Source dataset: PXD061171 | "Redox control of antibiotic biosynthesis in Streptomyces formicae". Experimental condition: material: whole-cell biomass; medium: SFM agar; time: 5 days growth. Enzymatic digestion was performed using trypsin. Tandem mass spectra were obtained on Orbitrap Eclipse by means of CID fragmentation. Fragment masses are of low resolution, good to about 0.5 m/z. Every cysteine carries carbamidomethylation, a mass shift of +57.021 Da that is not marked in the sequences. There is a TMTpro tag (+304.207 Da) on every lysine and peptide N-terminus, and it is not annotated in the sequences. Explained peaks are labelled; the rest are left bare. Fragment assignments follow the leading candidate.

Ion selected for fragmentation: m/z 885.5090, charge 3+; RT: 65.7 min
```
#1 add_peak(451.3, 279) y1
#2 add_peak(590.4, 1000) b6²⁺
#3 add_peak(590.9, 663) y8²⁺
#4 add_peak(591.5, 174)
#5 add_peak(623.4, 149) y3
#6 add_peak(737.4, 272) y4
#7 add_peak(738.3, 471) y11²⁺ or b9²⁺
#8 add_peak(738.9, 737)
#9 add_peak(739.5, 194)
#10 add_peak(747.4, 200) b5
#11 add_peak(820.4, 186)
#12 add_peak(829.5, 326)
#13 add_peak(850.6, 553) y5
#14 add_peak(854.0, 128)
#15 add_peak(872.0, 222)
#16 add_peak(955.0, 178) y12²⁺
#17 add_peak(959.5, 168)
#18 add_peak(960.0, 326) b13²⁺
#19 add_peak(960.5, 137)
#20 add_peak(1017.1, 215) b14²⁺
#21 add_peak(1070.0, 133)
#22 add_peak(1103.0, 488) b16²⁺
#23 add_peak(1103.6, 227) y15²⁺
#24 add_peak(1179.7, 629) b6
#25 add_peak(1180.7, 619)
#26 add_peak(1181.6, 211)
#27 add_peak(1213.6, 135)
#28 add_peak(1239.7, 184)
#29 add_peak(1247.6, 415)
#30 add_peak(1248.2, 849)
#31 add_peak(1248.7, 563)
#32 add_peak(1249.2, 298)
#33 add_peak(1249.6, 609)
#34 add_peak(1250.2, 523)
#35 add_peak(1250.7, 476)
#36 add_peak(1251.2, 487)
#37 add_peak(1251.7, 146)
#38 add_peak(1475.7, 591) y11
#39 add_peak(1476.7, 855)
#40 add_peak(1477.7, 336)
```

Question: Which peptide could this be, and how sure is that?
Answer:
1. GSGQLKPPTGCLINGDK, confident

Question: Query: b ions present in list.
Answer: b5, b6, b13, b14 and b16.

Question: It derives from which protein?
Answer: chitinase (KY5_0974, A0A291Q306), residues 130 to 146.